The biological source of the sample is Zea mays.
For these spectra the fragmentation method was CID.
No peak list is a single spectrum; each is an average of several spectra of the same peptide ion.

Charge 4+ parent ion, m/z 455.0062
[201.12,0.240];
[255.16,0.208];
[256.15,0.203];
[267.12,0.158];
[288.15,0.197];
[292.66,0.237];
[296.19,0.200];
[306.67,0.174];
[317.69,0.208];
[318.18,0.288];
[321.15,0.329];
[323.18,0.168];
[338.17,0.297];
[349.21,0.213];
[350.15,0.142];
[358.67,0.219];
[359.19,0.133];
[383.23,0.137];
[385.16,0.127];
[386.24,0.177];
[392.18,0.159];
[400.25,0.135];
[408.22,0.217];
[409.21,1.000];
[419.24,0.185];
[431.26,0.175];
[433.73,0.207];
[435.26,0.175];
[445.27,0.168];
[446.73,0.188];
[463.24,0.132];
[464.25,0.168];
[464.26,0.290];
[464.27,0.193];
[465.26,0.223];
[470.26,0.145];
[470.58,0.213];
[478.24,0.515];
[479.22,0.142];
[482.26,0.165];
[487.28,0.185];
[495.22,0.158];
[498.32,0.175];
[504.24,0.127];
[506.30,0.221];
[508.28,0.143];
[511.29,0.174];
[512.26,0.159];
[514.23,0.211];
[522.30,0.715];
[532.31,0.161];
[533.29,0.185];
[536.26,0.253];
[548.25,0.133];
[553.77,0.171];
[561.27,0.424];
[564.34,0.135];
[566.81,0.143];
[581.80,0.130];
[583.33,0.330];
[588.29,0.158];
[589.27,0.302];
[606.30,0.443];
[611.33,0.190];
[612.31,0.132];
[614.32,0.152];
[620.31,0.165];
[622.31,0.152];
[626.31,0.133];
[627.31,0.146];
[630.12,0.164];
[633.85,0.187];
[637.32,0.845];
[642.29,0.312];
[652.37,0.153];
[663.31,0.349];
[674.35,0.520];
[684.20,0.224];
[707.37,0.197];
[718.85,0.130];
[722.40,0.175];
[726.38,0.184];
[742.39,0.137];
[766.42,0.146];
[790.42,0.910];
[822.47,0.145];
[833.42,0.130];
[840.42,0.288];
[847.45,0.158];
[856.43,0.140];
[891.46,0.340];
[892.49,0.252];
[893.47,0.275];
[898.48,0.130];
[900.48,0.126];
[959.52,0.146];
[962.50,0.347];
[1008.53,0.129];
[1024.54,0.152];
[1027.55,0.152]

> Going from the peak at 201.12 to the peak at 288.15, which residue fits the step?
The residue mass of serine (S) is 87.03, which matches the gap of 87.03.

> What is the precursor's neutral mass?
Subtract 1.00728 from the m/z and multiply the result by 4: 1815.996 Da.

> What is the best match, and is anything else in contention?
1. SLSLVGAGGIATAIQHHGK [0.99]

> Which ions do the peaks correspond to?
[(201.12, "b2"), (288.15, "b3"), (323.18, "y3-H2O"), (359.19, "y10+++"), (383.23, "b4-H2O"), (478.24, "y4"), (566.81, "y11++"), (589.27, "y5-NH3"), (606.30, "y5"), (622.31, "y13-NH3++"), (742.39, "b9"), (790.42, "y7"), (891.46, "y8"), (962.50, "y9"), (1027.55, "b12")]

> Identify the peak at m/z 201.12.
That's b2 at m/z 201.12, in other words the first 2 residues (SL), charge 1+.